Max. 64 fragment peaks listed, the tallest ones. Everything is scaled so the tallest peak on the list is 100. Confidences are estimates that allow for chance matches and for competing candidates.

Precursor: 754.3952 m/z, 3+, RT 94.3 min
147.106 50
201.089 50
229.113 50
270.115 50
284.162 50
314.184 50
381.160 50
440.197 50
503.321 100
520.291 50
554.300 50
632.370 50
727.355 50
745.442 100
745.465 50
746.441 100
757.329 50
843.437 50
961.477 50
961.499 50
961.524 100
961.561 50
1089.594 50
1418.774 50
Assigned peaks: 503.321 = y5, 632.370 = y6 +E, 745.442 = y7 +L, 961.524 = y9 +SE, 1089.594 = y10 +Q, 1418.774 = y13 +TDL, 843.437 = b8, 270.115 = b3-H2O
Likeliest peptide: GTELSQQVTDLQSELEATLAK
Assignment confidence: 90%
Competing matches: none in contention
PTMs: none; Formula: C95H161N25O38; Calculated monoisotopic mass: 2260.1434 Da; Intensity explained: 39%; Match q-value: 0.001; Organism: Chlamydomonas reinhardtii; Precursor neutral mass: 2260.164 Da; Order not shown by the fragments: G1-V8, T9-L11, S13-E14, A17-K21

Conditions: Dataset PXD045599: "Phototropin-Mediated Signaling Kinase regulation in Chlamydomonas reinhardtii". The material is from Chlamydomonas reinhardtii. Protease used: trypsin. Mass spectrometer: TripleTOF 5600.